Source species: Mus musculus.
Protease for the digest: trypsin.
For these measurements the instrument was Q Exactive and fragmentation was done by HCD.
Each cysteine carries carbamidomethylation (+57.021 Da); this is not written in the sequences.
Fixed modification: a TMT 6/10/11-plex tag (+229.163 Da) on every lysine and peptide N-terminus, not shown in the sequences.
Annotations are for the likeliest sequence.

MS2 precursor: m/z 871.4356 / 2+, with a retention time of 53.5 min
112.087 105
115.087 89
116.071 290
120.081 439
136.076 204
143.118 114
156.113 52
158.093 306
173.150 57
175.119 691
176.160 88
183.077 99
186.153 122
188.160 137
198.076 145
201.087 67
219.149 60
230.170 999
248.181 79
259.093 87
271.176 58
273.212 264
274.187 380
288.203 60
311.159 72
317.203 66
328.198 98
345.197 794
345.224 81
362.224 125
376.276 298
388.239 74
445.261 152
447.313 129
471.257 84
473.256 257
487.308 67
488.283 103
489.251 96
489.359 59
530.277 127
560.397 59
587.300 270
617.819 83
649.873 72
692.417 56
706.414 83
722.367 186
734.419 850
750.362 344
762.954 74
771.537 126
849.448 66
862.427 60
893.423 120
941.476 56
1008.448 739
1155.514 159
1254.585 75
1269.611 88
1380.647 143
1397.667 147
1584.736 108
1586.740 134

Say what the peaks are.
230.170 -> intact tag, 734.419 -> y6+, 345.197 -> b1+, 1008.448 -> b7+, 175.119 -> y1+, 120.081 -> imm. F, 750.362 -> b5+, 158.093 -> y1-NH3+, 587.300 -> b4+, 473.256 -> b2+, 136.076 -> imm. Y, 722.367 -> a5+, 1155.514 -> b8+, 445.261 -> a2+, 1380.647 -> y12-NH3+, 530.277 -> b3+, 893.423 -> b6+, 112.087 -> imm. R-NH3, 488.283 -> y4+, 183.077 -> int(E[Methyl]G-H2O), 328.198 -> y3-NH3+, 1269.611 -> y11+, 259.093 -> int(E[Methyl]D), 471.257 -> y4-NH3+, 345.224 -> y3+, 1254.585 -> b9+, 201.087 -> int(E[Methyl]G), 849.448 -> y7+, 317.203 -> a1+, 288.203 -> y2+, 862.427 -> parent-H2O++, 271.176 -> y2-NH3+

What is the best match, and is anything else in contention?
DQGGYE[Methyl]DFVE[Methyl]GLR
Confidence: 90%
Alternatives: none in contention

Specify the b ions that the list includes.
b1, b2, b3, b4, b5, b6, b7, b8 and b9.

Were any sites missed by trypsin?
Count: 0.

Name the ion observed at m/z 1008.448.
For m/z 1008.448, the assignment is b7+: the first 7 residues (DQGGYED), charge 1+.

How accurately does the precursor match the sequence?
Theoretical m/z = 871.4334, thus error = +2.6 ppm.